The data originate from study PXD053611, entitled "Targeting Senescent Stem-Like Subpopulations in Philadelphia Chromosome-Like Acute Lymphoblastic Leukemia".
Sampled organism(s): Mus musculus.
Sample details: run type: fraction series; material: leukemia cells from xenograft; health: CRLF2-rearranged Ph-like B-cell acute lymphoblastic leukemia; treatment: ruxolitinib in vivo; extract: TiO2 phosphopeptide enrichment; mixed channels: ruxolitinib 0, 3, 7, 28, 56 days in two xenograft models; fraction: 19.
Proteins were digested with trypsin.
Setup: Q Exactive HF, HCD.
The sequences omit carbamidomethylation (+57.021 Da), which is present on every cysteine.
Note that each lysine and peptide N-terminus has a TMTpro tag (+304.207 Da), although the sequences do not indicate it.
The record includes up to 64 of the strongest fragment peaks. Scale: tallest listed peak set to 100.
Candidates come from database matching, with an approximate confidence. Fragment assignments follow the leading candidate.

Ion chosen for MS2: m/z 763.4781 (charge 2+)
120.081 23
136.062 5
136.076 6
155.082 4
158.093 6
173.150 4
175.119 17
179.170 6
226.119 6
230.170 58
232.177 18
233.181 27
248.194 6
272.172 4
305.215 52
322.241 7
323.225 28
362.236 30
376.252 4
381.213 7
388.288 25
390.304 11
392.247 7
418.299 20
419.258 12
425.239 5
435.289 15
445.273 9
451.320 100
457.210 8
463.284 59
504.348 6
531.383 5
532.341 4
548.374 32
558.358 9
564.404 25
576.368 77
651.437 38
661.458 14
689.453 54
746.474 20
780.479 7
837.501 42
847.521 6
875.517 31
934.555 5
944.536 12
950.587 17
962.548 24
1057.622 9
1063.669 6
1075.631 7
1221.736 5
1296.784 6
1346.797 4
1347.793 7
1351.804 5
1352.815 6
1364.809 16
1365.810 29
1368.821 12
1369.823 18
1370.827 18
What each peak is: 451.320: y1; 564.404: y2; 651.437: y3; 780.479: y4; 837.501: y5; 419.258: y5++; 950.587: y6; 1063.669: y7; 532.341: y7++; 362.236: b1; 463.284: b2; 576.368: b3; 689.453: b4; 746.474: b5; 875.517: b6; 962.548: b7; 1075.631: b8; 445.273: b2-H2O; 558.358: b3-H2O; 944.536: b7-H2O; 1057.622: b8-H2O; 435.289: a2; 548.374: a3; 661.458: a4; 847.521: a6; 934.555: a7; 305.215: cleaved tag
Call: GTLLGESLK (very strong, 99%)
PTMs: only the fixed ones
Chemical formula: C56[13C]14H122N12[15N]4O20
Mass error: +2.9 ppm
Explained intensity: 62%
Cleavages seen: 8 of 8
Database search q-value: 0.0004
Source protein: TIP41-like protein (Tiprl, Q8BH58)
Position in protein: 118-126
Protein's organism: Mus musculus
Precursor neutral mass: 1524.942 Da